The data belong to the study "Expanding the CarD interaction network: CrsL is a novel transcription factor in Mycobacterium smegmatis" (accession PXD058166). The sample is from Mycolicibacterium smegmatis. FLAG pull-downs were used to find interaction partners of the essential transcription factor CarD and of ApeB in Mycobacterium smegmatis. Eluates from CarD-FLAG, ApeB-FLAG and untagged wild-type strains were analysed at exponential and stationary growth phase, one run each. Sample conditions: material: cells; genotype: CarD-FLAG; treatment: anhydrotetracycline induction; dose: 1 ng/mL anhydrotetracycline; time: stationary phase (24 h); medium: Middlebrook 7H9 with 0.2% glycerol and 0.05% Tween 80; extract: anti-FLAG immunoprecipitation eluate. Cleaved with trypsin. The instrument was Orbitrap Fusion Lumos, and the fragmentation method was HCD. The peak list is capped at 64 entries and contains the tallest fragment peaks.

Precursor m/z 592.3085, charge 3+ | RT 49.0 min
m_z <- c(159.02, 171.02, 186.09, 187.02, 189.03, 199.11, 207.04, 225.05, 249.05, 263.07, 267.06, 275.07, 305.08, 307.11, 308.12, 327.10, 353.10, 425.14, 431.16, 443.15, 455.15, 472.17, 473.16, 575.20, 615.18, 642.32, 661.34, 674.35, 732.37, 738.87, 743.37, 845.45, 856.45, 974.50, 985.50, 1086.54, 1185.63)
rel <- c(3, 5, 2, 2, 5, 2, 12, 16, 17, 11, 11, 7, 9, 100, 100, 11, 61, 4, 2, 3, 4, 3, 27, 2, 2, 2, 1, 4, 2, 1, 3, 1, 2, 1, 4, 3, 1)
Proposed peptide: ANIEYPLEIAGWDRK [fairly high]
Modifications: none | Molecular formula: C81H123N21O24 | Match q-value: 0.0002
Interpreted peaks:
  661.34 y5
  732.37 y6
  845.45 y7
  974.50 y8
  674.35 y11²⁺
  738.87 y12²⁺
  186.09 b2